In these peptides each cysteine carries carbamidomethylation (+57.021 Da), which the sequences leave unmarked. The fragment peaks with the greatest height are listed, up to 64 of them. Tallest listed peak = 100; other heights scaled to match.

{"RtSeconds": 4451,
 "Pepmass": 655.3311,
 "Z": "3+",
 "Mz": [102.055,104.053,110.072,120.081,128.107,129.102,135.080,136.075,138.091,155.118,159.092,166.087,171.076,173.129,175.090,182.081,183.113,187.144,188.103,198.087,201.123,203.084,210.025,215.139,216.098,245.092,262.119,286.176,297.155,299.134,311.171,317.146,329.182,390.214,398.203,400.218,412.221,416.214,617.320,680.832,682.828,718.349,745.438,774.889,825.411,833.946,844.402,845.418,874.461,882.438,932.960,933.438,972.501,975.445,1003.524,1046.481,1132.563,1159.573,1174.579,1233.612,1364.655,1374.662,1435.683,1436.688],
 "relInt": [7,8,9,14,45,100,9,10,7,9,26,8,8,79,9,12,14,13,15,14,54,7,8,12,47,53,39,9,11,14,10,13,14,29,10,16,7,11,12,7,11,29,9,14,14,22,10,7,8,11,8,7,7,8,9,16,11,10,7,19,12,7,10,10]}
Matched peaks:
262.119 y2 +WG
390.214 y3 +K
745.438 y6 +KNI
1003.524 y8 +EE
1132.563 y9 +E
1233.612 y10 +T
1364.655 y11 +M
682.828 y11++
1435.683 y12 +A
718.349 y12++
774.889 y13++ +L
825.411 y14++ +T
882.438 y15++ +N
932.960 y16++ +T
201.123 b2 +VT
416.214 b4 +NT
183.113 b2-H2O
297.155 b3-H2O
398.203 b4-H2O
173.129 a2
175.090 AM-CO internal
187.144 TL-CO internal
188.103 TN-CO internal
198.087 TN-H2O internal
203.084 AM internal
215.139 TL internal
216.098 TN internal
286.176 TLA internal
299.134 TNT-H2O internal
311.171 NTL-H2O internal
317.146 TNT internal
329.182 NTL internal
400.218 NTLA internal
102.055 E immonium
104.053 M immonium
159.092 W immonium
1436.688 y12 isotope
Proposed sequence: VTNTLAMTEEEKNIKWG (99%)
Chemical formula: C85H138N22O29S
Monoisotopic mass: 1962.9721 Da
Precursor error: -0.3 ppm
Backbone bonds with an ion: 12 of 16
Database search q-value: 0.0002
Species: Homo sapiens
Measured neutral mass: 1962.971 Da

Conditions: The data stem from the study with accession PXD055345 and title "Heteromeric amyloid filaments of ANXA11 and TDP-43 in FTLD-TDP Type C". Taxonomy: Homo sapiens. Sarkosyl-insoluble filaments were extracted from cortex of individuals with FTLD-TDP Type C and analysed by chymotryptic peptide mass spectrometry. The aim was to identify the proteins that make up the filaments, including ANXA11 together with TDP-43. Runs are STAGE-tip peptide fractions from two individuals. Conditions of this sample: material: prefrontal cortex, sarkosyl-insoluble filament extract; clinical group: FTLD-TDP type C; extract: sarkosyl-insoluble, chymotrypsin digest; fraction: 3. Proteolysis: chymotrypsin. Which instrument and fragmentation? Q Exactive Plus and HCD.